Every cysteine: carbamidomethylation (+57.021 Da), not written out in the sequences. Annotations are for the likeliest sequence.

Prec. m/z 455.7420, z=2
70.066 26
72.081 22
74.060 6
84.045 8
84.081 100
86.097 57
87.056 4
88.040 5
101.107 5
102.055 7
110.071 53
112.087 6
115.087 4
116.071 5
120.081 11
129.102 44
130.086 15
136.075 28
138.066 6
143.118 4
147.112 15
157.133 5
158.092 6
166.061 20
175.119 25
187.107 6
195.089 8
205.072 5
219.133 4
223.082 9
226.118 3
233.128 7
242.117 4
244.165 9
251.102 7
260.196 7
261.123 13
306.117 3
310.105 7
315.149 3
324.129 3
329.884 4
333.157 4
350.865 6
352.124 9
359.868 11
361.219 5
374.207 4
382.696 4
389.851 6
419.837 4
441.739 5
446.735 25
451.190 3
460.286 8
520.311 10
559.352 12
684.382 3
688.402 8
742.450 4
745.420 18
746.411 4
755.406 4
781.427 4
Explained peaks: Imm-H (110.071), precursor-H2O^2 (446.735), y1 (175.119), Imm-V (72.081), b1 (166.061), y7 (745.420), y5 (559.352), b2 (223.082), b3 (352.124), Imm-E-H2O (84.045), y4 (460.286), y6 (688.402), a2 (195.089), Imm-E (102.055), y1-NH3 (158.092), a1 (138.066), Imm-R-NH3 (112.087), y3 (361.219), b2-H2O (205.072), a3 (324.129), b4 (451.190)
Peptide candidates:
* (+27.99)-HGEVVSVR (confidence 90%)
Molecular formula: C38H63N13O13; Error: +2.9 ppm; Bonds covered: 6 of 7; Protein match: Nuclear localization sequence-binding protein (NSR1, P27476); Species: Saccharomyces cerevisiae; Observed mass: 909.469 Da; Order not shown by the fragments: S6-V7

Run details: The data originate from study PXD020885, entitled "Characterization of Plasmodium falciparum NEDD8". Material from Saccharomyces cerevisiae was analysed. Sample details: strain: BY4741; material: anti-HA immunoprecipitate of cell lysate; genotype: rub1 deletion expressing HA-tagged P. falciparum NEDD8; treatment: anti-HA immunoprecipitation; medium: YPD; extract: in-gel tryptic digest. Cleavage enzyme: trypsin. Instrument: Q Exactive HF (fragmentation by HCD).